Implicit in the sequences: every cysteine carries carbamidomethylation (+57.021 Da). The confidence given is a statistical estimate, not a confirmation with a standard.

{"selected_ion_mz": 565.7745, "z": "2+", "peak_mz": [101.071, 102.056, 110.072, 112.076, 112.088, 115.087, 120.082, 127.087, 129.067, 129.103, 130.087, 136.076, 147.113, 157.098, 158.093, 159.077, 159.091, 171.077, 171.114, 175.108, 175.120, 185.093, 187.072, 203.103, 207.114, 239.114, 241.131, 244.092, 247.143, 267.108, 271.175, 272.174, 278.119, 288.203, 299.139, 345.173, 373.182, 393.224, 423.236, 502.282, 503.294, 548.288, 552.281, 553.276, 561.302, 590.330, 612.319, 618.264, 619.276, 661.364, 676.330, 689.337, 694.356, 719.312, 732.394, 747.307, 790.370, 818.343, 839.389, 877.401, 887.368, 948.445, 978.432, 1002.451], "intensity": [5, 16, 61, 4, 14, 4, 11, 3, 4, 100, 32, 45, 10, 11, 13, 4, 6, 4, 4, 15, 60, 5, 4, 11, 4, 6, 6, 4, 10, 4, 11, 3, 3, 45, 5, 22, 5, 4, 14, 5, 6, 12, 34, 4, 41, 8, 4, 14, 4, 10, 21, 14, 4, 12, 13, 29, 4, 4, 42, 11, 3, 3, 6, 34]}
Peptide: KYYDSGEIR [0.99]
Mods: none; Elemental formula: C50H75N13O17; Matched intensity: 37%; Bonds covered: 6 of 8; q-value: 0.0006; Protein's organism: Neurospora crassa
Annotated peaks: {"102.056": "Imm-E", "112.088": "Imm-R-17", "136.076": "Imm-Y", "158.093": "y(1)-17", "175.120": "y(1)", "271.175": "y(2)-17", "288.203": "y(2)", "561.302": "y(5)", "676.330": "y(6)", "839.389": "y(7)", "1002.451": "y(8)"}

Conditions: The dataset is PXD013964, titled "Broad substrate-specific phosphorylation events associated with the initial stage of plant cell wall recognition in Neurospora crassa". Origin (species): Neurospora crassa. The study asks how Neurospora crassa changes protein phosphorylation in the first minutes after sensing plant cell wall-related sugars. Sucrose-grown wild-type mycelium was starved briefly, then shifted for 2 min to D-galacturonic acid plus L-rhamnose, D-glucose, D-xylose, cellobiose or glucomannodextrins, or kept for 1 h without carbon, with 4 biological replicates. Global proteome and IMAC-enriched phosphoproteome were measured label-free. Conditions of this sample: strain: FGSC 2489; genotype: wild type; medium: Vogel's salts, pre-grown on 2% sucrose; treatment: D-xylose; dose: 2 mM; time: 2 minute. For digestion, trypsin was used. The measurements were made on Q Exactive.